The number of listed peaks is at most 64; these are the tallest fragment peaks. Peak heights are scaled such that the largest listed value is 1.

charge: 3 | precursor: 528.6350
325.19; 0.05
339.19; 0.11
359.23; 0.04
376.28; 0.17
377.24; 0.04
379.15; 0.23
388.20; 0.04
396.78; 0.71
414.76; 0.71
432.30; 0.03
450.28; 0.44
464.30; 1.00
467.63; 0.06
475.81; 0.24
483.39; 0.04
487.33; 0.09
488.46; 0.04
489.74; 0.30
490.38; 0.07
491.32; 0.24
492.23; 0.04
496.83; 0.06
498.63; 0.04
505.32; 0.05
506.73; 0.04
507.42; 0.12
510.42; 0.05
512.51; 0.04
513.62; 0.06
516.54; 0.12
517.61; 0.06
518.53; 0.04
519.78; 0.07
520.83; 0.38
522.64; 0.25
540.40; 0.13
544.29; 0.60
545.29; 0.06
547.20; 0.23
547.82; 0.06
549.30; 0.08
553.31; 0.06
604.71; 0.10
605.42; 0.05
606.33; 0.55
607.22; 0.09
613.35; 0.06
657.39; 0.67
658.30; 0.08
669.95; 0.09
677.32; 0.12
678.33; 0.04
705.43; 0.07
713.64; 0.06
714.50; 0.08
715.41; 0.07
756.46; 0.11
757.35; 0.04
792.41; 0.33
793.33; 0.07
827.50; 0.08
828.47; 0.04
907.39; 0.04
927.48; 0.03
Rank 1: [+229.1629]-HSVGM[+15.9949]AVLGQLAR, 99%
Modified residues: a TMT 6/10/11-plex tag on the N-terminus and oxidation on M5; Precursor error: +1.0 ppm; Matched intensity: 51%; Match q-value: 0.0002
Matched peaks: a1 = 339.19; y3 = 359.23; b5++ or y7++ = 379.15; b6++ or y8++ = 414.76; b7++ = 464.30; y4 = 487.33; y4 M+1 = 488.46; y10++ = 516.54; b8++ = 520.83; p-H2O+++ = 522.64; b9-H2O++ = 540.40; y5 = 544.29; y5 M+1 = 545.29; b9++ = 549.30; b3 = 553.31; b10-H2O++ or b10-NH3++ = 604.71; b10++ = 613.35; y6 = 657.39; y6 M+1 = 658.30; b11++ = 669.95; b12++ = 705.43; y7 = 756.46; y8 = 827.50; b7 = 927.48

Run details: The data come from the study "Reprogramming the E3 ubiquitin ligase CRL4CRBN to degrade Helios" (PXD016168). Species sampled: Homo sapiens. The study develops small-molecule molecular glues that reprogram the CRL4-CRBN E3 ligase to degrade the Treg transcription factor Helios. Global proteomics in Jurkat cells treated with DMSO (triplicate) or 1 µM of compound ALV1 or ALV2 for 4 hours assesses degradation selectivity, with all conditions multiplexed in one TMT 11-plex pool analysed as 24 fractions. Sample details: run type: fraction series; strain: Jurkat; material: cells; health: T-cell acute lymphoblastic leukemia cell line; time: 4 hours; tmt channels: vehicle (DMSO) x3, ALV1 1 µM, ALV2 1 µM; fraction: 4. Digested with trypsin. Precursors were fragmented using CID; instrument: Orbitrap Fusion Lumos. Fragment masses are of low resolution, good to about 0.5 m/z.